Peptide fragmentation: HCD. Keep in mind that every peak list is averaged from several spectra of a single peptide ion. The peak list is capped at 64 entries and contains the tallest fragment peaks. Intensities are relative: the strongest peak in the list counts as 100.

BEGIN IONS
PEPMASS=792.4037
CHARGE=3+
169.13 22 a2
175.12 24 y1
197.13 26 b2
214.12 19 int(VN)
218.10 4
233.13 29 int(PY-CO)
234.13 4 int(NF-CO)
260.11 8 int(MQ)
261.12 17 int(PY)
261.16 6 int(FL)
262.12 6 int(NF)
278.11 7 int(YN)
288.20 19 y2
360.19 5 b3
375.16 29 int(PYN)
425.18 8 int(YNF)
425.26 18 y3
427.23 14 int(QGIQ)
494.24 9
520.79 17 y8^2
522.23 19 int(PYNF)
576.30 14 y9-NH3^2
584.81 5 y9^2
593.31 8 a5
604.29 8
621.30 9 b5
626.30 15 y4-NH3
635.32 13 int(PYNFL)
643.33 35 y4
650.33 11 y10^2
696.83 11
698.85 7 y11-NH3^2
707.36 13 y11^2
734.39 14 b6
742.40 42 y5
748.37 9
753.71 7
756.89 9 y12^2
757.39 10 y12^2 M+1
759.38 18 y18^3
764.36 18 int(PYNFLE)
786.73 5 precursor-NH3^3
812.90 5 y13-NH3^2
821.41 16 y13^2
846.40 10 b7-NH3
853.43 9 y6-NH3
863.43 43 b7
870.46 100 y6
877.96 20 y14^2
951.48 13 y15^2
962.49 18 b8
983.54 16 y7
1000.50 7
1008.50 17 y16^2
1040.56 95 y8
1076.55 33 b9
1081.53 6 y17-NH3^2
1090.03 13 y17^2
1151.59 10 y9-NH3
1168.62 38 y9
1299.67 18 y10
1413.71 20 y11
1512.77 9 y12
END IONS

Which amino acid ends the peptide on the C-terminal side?
R, arginine.

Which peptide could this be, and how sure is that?
VPYNFLEVNMQGIQVW[Dioxidation]HLR [98%]